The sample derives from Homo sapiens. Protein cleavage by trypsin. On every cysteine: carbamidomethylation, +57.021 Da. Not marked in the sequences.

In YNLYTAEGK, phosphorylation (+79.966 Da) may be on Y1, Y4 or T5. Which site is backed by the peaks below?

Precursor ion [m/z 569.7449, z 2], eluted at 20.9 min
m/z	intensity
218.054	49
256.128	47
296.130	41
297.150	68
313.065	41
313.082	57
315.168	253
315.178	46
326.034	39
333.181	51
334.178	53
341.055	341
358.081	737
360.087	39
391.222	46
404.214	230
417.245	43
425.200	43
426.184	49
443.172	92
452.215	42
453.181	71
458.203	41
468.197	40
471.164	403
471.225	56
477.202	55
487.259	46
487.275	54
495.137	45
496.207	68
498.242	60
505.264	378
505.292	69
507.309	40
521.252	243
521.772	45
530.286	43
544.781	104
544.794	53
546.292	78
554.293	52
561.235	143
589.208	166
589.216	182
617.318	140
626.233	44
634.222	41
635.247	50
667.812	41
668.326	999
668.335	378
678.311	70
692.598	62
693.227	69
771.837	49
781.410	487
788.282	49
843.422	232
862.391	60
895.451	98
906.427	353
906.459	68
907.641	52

Site assignment: Y1 (Y[Phospho]NLYTAEGK). The ion evidence from b2 at 358.081, y6 at 668.326 and y7 at 781.410 matches a modified Y1 and not a modification on Y4. The observation of b2 at 358.081, y6 at 668.326 and y7 at 781.410 is consistent with Y1 and inconsistent with T5.

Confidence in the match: confident, 99%
Marked peaks:
mz,ion
315.168,y3-H2O
333.181,y3
341.055,b2-NH3
358.081,b2
404.214,y4
443.172,a3
471.164,b3
487.259,y5-H2O
505.264,y5
561.235,prec-NH3²⁺
634.222,b4
668.326,y6
781.410,y7
895.451,y8